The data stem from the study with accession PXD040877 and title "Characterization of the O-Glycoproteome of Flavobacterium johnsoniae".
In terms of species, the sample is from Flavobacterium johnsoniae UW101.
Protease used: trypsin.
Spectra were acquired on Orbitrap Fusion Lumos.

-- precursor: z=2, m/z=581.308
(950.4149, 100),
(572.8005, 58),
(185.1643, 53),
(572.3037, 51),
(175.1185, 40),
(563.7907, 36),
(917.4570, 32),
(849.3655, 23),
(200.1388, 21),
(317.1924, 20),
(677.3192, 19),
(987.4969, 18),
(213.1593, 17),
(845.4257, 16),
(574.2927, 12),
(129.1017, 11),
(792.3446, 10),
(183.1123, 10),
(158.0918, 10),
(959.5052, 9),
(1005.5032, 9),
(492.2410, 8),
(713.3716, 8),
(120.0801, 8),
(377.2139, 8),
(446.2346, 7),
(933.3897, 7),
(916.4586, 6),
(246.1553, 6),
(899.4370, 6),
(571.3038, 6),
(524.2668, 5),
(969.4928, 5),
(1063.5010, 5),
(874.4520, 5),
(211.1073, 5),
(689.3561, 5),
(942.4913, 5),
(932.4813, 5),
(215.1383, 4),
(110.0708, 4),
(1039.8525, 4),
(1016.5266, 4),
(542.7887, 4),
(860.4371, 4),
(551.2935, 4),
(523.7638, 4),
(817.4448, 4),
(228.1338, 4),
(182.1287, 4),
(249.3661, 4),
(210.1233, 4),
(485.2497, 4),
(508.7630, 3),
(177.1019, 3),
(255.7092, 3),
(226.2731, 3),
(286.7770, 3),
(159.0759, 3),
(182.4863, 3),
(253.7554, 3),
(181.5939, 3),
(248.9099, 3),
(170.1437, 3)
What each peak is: y1 at 175.12, y2 at 246.16, y3 at 317.19, y4 at 446.23, y5 at 574.29, b2 at 228.13, b7 at 845.43, b8 at 916.46, b9 at 987.50, y1-NH3 at 158.09, y6-NH3 at 713.37, y7-NH3 at 860.44, y8-NH3 at 917.46, y9-NH3 at 1016.53, y9-NH3++ at 508.76, b2-H2O at 210.12, b2-NH3 at 211.11, b8-NH3 at 899.44, b9-H2O at 969.49, b9-H2O++ at 485.25, a2 at 200.14, a9 at 959.51, prec-H2O++ at 572.30, prec-NH3++ at 572.80, imm(F) at 120.08
Ranked matches:
- QVGFRQEAAR [99%]
Mods: none; Formula: C49H80N18O15; Calculated mass: 1160.6051 Da; Share of listed intensity explained: 46%; Measured neutral mass: 1160.601 Da; Stretches of unproven order: Q1-V2, G3-R5
Probably co-isolated: VITGDNADTTR [z=2] - b2 at 213.16, y3 at 377.21, y4 at 492.24, y6 at 677.32, y7 at 792.34, y8 at 849.37, y9 at 950.41, y10 at 1063.50